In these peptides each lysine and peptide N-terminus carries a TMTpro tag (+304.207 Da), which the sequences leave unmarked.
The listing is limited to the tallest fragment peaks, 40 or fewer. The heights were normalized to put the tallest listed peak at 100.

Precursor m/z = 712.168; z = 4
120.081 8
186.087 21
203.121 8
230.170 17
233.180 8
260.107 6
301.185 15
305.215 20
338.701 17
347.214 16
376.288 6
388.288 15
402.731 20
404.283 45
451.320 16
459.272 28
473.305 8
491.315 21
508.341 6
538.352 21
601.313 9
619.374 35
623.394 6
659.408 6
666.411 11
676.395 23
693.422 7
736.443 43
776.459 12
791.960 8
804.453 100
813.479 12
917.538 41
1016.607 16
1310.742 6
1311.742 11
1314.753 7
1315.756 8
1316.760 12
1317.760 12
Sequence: VSQGQLVVMQPEKFQSK
Assignment confidence: very strong
Modified residues: only the fixed ones
Calculated mass: 2844.6353 Da
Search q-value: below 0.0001
Source protein: Protein disulfide-isomerase A4 (PDIA4, P13667)
Protein's organism: Homo sapiens
Peak identities: F immonium 120.081 | int. QG 186.087 | int. MQ 260.107 | whole tag 305.215 | a1 376.288 | b1 404.283 | y1 451.320 | b2-H2O 473.305 | b2 491.315 | y2 538.352 | b3 619.374 | y5 2+ 623.394 | int. PEK 659.408 | y3 666.411 | b4 676.395 | y7 2+ 736.443 | a5 776.459 | y8-NH3 2+ 791.960 | b5 804.453 | y4 813.479 | b6 917.538 | b7 1016.607

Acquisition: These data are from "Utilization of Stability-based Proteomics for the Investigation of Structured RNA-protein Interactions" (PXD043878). This sample is of Homo sapiens origin. The protein sample was treated with trypsin for digestion. Run on Orbitrap Exploris 480, fragmented with HCD.